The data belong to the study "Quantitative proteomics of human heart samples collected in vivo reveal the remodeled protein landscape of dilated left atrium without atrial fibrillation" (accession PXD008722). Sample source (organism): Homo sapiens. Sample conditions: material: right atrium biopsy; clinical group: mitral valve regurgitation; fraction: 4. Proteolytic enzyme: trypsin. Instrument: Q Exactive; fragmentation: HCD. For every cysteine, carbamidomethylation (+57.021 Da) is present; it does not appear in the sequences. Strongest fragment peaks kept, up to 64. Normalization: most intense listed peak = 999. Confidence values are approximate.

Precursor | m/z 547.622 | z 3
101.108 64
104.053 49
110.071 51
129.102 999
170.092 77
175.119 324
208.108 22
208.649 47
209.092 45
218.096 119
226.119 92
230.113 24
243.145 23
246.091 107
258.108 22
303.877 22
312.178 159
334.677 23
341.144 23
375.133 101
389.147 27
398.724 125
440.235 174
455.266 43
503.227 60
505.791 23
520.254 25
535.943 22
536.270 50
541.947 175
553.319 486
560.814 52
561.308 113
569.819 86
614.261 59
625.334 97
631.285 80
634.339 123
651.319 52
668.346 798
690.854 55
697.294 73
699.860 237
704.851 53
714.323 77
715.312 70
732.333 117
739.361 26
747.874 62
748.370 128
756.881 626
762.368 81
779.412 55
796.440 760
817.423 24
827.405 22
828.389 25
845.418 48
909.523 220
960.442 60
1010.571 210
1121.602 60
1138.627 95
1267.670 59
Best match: KNMEQTIKDLQHR (prob. 99%)
Mods: none | Calculated mass: 1639.8464 Da | Backbone bonds with an ion: 12 of 12 | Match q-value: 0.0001 | Precursor neutral mass: 1639.844 Da
Peak labels:
a1: 101.108
imm(M): 104.053
imm(H): 110.071
y1: 175.119
int. NM-CO: 218.096
b2-NH3: 226.119
int. QT: 230.113
b2: 243.145
int. NM: 246.091
int. EQ: 258.108
y2: 312.178
y5^2: 334.677
int. NME: 375.133
int. MEQ: 389.147
y6^2: 398.724
y3: 440.235
y7^2: 455.266
b4: 503.227
y8^2: 505.791
parent-NH3^3: 541.947
y4: 553.319
y9-H2O^2: 560.814
y9-NH3^2: 561.308
y9^2: 569.819
b5-NH3: 614.261
y10-H2O^2: 625.334
b5: 631.285
y10^2: 634.339
y5-NH3: 651.319
y5: 668.346
y11-H2O^2: 690.854
y11^2: 699.860
b6-H2O: 714.323
b6-NH3: 715.312
b6: 732.333
y12-H2O^2: 747.874
y12-NH3^2: 748.370
y12^2: 756.881
y6-NH3: 779.412
y6: 796.440
a7: 817.423
b7-H2O: 827.405
b7-NH3: 828.389
b7: 845.418
y7: 909.523
y8: 1010.571
y9-NH3: 1121.602
y9: 1138.627
y10: 1267.670